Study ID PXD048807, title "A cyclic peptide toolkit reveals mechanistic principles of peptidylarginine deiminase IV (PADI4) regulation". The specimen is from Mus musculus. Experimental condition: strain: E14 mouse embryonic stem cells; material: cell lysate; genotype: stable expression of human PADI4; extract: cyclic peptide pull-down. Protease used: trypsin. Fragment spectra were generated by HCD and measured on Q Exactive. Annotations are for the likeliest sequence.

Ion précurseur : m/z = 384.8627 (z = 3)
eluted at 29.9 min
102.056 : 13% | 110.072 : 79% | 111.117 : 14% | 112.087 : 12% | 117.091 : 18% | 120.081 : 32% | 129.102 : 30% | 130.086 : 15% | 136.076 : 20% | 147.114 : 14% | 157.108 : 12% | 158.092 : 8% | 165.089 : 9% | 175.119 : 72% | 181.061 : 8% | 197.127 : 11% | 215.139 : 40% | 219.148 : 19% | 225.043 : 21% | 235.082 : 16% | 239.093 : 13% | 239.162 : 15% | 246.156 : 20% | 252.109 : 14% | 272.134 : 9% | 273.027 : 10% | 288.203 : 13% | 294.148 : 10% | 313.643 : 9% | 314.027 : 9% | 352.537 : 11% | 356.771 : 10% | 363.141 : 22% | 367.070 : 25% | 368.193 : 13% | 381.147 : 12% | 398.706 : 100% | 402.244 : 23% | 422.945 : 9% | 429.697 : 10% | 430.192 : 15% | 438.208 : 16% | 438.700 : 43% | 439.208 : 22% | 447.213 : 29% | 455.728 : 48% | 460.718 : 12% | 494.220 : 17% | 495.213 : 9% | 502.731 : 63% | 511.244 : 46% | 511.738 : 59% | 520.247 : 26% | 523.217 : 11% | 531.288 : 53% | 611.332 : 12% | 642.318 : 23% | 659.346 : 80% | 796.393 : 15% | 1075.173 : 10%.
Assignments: 175.119 y1 | 288.203 y2 | 402.244 y3 | 531.288 y4 | 659.346 y5 | 398.706 y6^2 | 455.728 y7^2 | 520.247 y8^2 | 157.108 y1-H2O | 158.092 y1-NH3 | 642.318 y5-NH3 | 447.213 y7-NH3^2 | 511.244 y8-H2O^2 | 511.738 y8-NH3^2 | 215.139 a2 | 252.109 int NH | 102.056 E immonium | 110.072 H immonium | 112.087 R-NH3 immonium
Candidates:
- LENHQENLR: 99%
Modified residues: none | Formula: C47H77N17O17 | Calculated monoisotopic mass: 1151.5683 Da | Mass error: -1.8 ppm | Explained intensity: 52% | Protein: Cell growth-regulating nucleolar protein (Lyar, Q08288) | Residues: 205-213 | Protein's organism: Mus musculus | Order not shown by the fragments: none